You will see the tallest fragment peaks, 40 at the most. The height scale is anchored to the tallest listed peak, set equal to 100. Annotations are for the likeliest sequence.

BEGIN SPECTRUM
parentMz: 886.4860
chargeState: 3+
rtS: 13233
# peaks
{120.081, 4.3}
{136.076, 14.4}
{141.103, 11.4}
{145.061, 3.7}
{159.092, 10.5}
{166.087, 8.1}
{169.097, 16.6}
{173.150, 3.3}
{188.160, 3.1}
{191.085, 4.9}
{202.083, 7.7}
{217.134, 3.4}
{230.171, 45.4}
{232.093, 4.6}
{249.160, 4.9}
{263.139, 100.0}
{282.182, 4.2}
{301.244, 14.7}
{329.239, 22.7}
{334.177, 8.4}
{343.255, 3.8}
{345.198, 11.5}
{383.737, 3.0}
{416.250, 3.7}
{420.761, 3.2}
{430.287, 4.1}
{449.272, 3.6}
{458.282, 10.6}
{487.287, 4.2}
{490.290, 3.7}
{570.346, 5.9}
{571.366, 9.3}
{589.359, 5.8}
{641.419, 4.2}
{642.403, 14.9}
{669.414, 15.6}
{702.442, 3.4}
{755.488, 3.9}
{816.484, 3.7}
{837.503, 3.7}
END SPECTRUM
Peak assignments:
| m/z | ion |
|---|---|
| 166.087 | y1 +F |
| 263.139 | y2 +P |
| 334.177 | y3 +A |
| 329.239 | b1 +(tmt)-V |
| 570.346 | b4 +PGS |
| 669.414 | b5 +V |
| 837.503 | b7 +PA |
| 301.244 | a1 |
| 641.419 | a5 |
| 141.103 | PA-CO internal |
| 145.061 | GS internal |
| 169.097 | PA internal |
| 282.182 | PAL internal |
| 120.081 | Imm-F |
| 136.076 | Imm-Y |
| 230.171 | whole tag |
Proposed peptide: (tmt)-VPGSVPALANVGIRPYAGEVM(ox)APF 0.85
Mods: a TMT 6/10/11-plex tag on the N-terminus and oxidation on M21; Precursor error: +4.2 ppm; Share of listed intensity explained: 68%; Bond coverage: 7 of 23; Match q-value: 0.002; From protein: Light harvesting protein (Lhcf15_1, R1CMT6); Observed mass: 2656.436 Da; Peptide ends: one end was not made by the enzyme; Order not fixed by the main ion series: P2-S4, P6-A7, L8-M21

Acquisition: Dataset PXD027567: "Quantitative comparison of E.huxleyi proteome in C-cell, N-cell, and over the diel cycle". The analysed material came from Emiliania huxleyi. The protease here was trypsin. MS2 spectra: HCD, acquired on Q Exactive HF.